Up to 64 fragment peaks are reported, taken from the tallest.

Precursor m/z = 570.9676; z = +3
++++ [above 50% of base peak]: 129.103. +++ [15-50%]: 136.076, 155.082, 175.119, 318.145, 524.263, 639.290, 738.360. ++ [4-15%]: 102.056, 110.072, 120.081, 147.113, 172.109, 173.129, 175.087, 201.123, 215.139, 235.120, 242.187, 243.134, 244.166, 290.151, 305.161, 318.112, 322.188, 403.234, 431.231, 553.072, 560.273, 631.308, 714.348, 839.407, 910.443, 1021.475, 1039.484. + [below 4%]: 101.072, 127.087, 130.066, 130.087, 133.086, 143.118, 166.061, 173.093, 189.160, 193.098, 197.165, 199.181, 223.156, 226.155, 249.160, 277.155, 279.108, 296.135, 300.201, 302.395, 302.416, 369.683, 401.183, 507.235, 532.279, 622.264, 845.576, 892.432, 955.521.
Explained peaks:
102.056 immonium E
120.081 immonium F
136.076 immonium Y
175.119 y1
242.187 b2
305.161 y2-17
318.145 internal PGY
322.188 y2
369.683 y5^2+
431.231 internal PGYL
507.235 y3-17
524.263 y3
560.273 internal PGYLE
622.264 y4-17
631.308 internal PGYLEA
639.290 y4
738.360 y5
839.407 y6
892.432 y7-18
910.443 y7
955.521 b9-18
1021.475 y8-18
1039.484 y8
First choice: LKPGYLEATVDW[+15.9949]FR, highly likely
Mods: oxidation on W12 | Formula: C81H119N19O22 | Theoretical neutral mass: 1709.8777 Da | Precursor error: +1.9 ppm | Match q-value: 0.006 | Protein: Inorganic pyrophosphatase (PPA1, Q15181) | Position in protein: 178-191 | Observed mass: 1709.881 Da

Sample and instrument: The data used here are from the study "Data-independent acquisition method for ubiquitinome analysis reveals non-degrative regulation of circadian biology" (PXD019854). Sample organism: Homo sapiens. Conditions of this sample: strain: U2OS; material: cells; treatment: MG132 (proteasome inhibitor); dose: 10 µM; time: 4 h; medium: DMEM with 10% fetal bovine serum; extract: diGly (K-ε-GG) antibody enrichment; fraction: pool P1. The proteins underwent trypsin digestion. MS/MS on Q Exactive, fragmentation by HCD.